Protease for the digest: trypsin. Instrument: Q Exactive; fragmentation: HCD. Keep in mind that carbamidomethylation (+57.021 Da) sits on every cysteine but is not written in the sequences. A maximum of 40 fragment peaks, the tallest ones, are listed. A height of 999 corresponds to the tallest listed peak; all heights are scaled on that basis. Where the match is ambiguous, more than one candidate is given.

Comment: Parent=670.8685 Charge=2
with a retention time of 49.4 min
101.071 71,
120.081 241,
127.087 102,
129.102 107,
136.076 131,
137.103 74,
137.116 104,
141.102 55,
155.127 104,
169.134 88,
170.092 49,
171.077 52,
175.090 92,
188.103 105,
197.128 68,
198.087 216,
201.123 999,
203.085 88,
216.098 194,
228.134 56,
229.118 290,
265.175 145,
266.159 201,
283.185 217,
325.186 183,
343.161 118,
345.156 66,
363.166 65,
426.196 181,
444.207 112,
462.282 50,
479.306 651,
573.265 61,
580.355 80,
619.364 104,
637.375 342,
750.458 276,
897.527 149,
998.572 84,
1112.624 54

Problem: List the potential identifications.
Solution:
  DINTFLGTPVQK[Label:13C(6)15N(2)] (very strong, 99%)

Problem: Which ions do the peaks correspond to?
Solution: 155.127 [y1+], 283.185 [y2+], 479.306 [y4+], 580.355 [y5+], 637.375 [y6+], 750.458 [y7+], 897.527 [y8+], 998.572 [y9+], 1112.624 [y10+], 229.118 [b2+], 343.161 [b3+], 444.207 [b4+], 137.116 [y1-H2O+], 265.175 [y2-H2O+], 266.159 [y2-NH3+], 462.282 [y4-NH3+], 619.364 [y6-H2O+], 426.196 [b4-H2O+], 573.265 [b5-H2O+], 201.123 [a2+], 169.134 [internal-PV-CO], 188.103 [internal-NT-CO], 197.128 [internal-PV], 198.087 [internal-NT-H2O], 216.098 [internal-NT], 228.134 [internal-IN], 325.186 [internal-PVQ], 345.156 [internal-NTF-H2O], 363.166 [internal-NTF], 101.071 [Imm-Q], 120.081 [Imm-F]